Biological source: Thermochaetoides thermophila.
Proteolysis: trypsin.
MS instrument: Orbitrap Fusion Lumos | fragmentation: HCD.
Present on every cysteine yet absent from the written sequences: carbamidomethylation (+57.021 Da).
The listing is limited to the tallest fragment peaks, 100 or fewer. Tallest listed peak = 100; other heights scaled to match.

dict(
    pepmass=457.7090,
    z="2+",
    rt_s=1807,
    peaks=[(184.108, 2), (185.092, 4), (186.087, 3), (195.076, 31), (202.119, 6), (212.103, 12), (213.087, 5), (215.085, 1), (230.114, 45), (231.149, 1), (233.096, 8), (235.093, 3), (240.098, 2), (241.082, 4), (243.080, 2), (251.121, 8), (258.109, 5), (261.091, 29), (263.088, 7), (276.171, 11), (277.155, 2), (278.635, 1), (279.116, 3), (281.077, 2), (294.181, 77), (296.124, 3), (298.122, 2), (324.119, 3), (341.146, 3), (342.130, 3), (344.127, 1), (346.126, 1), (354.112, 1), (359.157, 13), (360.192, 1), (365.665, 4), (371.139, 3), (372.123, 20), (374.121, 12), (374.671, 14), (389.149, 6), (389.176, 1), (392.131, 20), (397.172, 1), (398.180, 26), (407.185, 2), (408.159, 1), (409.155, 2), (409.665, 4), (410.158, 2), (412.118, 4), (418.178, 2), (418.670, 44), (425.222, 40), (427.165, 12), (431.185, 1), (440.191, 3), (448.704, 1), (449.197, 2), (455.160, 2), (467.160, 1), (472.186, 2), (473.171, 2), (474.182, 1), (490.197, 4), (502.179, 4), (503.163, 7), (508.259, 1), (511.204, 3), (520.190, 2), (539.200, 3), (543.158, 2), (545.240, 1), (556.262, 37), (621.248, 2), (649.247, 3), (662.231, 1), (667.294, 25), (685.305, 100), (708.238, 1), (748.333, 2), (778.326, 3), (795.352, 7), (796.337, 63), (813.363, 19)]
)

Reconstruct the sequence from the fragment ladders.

In neutral form, the 2+ precursor at m/z 457.7090 has a mass of 913.403 Da.

y fragments, read from the C-terminus, starting with one water and one proton (19.018):
y2 294.181: +275.163 = a gap that fits F + K (order open)
y3 425.222: +131.041 = M
y4 556.262: +131.040 = M
y5 685.305: +129.043 = E
y6 813.363: +128.058 = Q
Whole peptide (MH+) minus the last y ion: 101.05 = T

The b series goes from the N-terminus, and its starting value is a proton (1.007):
b2 230.114: +229.107 = a gap that fits Q + T (order open)
b3 359.157: +129.043 = E
b4 490.197: +131.040 = M
From the final b ion to the whole peptide (MH+ minus water): 406.20 = a gap, not read here

Sequence with mass gaps: TQEMM[275.163 Da].

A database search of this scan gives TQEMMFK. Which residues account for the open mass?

FK accounts for the 275.163 gap (calc. 275.163).
Its calculated mass is 913.404 Da, and the precursor gives 913.403.

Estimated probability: 0.99
Peak assignments: 294.181 is y2+ | 425.222 is y3+ | 556.262 is y4+ | 278.635 is y4++ | 685.305 is y5+ | 813.363 is y6+ | 407.185 is y6++ | 230.114 is b2+ | 359.157 is b3+ | 490.197 is b4+ | 276.171 is y2-H2O+ | 277.155 is y2-NH3+ | 667.294 is y5-H2O+ | 795.352 is y6-H2O+ | 796.337 is y6-NH3+ | 398.180 is y6-H2O++ | 212.103 is b2-H2O+ | 213.087 is b2-NH3+ | 341.146 is b3-H2O+ | 342.130 is b3-NH3+ | 472.186 is b4-H2O+ | 473.171 is b4-NH3+ | 202.119 is a2+ | 448.704 is precursor-H2O++ | 449.197 is precursor-NH3++ | 233.096 is internal EM-CO | 235.093 is internal MM-CO | 240.098 is internal QE-H2O | 243.080 is internal EM-H2O | 251.121 is internal MF-CO | 258.109 is internal QE | 261.091 is internal EM | 263.088 is internal MM | 279.116 is internal MF | 371.139 is internal QEM-H2O | 374.121 is internal EMM-H2O | 389.149 is internal QEM | 392.131 is internal EMM | 410.158 is internal MMF | 520.190 is internal QEMM | 539.200 is internal EMMF